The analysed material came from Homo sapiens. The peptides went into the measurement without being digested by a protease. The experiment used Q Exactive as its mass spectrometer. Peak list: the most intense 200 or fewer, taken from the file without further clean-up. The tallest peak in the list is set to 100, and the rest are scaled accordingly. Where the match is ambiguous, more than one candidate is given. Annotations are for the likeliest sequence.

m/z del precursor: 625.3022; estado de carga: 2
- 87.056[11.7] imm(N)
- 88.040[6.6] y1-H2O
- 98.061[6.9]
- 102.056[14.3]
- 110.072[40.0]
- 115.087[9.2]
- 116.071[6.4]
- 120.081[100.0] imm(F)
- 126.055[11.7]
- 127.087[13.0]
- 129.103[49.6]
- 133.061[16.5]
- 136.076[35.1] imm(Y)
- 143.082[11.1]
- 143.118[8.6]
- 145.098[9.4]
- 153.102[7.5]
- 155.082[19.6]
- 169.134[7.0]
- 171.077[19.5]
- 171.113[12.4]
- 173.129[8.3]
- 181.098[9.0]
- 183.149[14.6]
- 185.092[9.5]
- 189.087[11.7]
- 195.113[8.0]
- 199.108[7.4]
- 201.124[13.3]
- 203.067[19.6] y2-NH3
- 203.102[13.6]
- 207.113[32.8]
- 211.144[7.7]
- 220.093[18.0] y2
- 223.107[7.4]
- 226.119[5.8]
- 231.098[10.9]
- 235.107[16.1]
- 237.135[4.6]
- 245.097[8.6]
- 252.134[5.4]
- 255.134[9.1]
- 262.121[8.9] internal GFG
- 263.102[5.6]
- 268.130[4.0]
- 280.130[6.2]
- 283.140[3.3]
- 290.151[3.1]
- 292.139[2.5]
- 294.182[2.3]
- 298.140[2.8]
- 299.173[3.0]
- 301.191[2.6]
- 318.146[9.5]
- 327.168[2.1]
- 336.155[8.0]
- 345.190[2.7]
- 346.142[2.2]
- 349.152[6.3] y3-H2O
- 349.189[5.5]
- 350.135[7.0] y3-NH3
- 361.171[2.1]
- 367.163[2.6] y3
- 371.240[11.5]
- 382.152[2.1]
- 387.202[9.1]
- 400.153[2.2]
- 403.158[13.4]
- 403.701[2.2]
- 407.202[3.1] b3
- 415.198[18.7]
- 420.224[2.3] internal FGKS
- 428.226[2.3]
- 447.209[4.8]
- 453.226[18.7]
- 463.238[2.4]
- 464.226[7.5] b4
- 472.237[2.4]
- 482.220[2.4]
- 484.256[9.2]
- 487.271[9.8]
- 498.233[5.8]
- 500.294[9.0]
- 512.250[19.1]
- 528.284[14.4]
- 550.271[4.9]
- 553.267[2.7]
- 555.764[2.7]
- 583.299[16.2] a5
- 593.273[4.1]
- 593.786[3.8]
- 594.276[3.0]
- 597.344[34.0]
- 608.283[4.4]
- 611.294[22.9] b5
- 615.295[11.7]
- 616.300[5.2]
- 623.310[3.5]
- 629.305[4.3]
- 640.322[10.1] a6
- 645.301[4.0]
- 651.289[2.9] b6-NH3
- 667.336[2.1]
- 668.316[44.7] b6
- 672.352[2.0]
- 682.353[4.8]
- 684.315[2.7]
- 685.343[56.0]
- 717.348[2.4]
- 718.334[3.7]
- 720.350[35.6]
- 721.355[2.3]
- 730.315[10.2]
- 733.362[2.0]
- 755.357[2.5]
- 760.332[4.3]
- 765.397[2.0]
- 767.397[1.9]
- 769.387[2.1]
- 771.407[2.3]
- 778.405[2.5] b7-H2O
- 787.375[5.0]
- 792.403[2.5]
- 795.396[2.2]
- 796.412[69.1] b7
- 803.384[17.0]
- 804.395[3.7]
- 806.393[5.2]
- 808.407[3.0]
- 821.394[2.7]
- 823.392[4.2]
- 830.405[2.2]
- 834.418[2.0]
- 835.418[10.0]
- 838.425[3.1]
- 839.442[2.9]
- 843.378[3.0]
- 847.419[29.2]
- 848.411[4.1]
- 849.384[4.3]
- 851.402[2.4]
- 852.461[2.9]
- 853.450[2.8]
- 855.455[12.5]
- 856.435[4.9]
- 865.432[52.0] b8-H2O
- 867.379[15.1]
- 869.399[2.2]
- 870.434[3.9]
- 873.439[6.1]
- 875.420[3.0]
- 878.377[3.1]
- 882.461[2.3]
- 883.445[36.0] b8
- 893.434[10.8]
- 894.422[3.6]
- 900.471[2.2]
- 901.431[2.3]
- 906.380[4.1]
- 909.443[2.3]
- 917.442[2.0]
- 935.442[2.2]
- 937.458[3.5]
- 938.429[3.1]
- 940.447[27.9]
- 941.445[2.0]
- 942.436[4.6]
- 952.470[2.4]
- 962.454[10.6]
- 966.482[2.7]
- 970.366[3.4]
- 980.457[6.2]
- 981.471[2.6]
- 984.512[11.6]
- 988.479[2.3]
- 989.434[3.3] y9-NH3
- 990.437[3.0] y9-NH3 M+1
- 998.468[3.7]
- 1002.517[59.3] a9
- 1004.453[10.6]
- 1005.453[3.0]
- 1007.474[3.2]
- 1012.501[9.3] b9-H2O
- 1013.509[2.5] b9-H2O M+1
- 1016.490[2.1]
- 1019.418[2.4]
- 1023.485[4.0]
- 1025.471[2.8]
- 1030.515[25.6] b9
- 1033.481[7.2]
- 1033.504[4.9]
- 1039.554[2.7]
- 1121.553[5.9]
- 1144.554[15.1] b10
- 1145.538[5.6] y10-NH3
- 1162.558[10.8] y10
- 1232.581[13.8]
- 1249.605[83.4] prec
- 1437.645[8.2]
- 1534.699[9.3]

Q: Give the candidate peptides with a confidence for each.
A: {"SRYGFGKSFNS": "near certain"}